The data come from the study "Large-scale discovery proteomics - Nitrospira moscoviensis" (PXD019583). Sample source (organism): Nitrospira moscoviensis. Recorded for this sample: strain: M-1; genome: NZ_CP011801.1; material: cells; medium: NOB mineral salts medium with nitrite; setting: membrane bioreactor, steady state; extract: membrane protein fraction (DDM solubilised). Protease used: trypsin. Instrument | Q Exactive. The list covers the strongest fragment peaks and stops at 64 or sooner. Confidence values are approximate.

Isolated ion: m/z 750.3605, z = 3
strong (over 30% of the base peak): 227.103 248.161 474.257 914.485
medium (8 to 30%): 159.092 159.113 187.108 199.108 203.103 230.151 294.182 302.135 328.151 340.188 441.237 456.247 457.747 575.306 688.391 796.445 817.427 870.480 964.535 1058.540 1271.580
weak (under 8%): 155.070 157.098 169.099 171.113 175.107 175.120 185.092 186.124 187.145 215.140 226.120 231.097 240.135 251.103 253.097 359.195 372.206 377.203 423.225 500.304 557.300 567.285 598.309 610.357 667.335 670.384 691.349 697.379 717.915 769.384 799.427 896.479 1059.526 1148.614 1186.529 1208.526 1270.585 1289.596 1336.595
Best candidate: KGWKQWM[Oxidation]DDGSPELTPETK
Confidence: near certain
Alternative assignments: none in contention
Formula: C99H149N25O33S
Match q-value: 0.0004
Fragment annotation:
157.098 internal SP-CO
159.092 immonium W
169.099 b2-NH3
171.113 internal TP-CO
185.092 internal SP
186.124 b2
187.145 internal LT-CO
199.108 internal TP
203.103 internal ET-CO
215.140 internal LT
227.103 internal PE
230.151 y2-H2O
231.097 internal ET
248.161 y2
328.151 internal TPE
340.188 internal PEL
359.195 y3-H2O
372.206 b3
377.203 y3
441.237 internal PELT
456.247 y4-H2O
457.747 y8^2+
474.257 y4
500.304 b4
557.300 y5-H2O
575.306 y5
667.335 internal PELTPE
670.384 y6-H2O
688.391 y6
799.427 y7-H2O
817.427 y7
896.479 y8-H2O
914.485 y8
1058.540 y10
1270.585 y12-H2O
1271.580 y12-NH3